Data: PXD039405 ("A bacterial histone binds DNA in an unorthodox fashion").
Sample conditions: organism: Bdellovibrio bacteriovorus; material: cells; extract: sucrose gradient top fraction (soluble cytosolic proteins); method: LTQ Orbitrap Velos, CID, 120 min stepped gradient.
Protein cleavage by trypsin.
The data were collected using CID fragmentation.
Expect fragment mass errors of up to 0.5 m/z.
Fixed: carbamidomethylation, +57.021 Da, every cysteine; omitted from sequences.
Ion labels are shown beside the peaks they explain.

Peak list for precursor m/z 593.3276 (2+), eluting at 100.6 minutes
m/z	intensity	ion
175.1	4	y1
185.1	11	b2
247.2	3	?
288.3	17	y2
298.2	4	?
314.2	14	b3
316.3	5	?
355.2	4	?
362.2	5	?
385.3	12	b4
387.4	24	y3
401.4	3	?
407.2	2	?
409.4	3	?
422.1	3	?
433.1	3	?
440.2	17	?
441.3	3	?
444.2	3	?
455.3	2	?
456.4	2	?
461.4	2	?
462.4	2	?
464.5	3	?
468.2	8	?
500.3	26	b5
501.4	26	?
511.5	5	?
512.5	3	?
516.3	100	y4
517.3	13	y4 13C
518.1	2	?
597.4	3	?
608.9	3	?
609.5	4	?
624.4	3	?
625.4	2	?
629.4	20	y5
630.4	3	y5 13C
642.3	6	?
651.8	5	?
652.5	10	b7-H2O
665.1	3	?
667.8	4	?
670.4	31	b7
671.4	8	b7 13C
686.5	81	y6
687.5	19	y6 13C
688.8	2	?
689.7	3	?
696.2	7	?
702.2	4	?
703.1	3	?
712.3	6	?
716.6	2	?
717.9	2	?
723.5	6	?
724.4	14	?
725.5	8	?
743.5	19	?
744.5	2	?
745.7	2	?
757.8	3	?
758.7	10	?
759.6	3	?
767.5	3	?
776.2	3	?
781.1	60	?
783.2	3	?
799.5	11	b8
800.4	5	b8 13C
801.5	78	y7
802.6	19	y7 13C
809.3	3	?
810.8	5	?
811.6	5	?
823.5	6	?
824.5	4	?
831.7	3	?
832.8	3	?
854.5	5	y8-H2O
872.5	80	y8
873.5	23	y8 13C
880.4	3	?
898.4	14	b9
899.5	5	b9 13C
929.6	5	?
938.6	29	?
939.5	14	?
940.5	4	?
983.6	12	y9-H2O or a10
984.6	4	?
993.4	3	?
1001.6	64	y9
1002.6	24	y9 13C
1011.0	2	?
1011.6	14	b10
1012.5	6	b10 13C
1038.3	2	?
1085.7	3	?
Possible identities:
#1 ALEADGIEVIR [99%]
Modified residues: none
Theoretical neutral mass: 1184.6401 Da
Matched intensity: 65%
Backbone bonds with an ion: 9 of 10
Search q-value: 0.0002
Source protein: Hydrolase (B9G79_16270, A0A1Z3NC06)
Location: 353-363
Organism: Bdellovibrio bacteriovorus
Observed mass: 1184.641 Da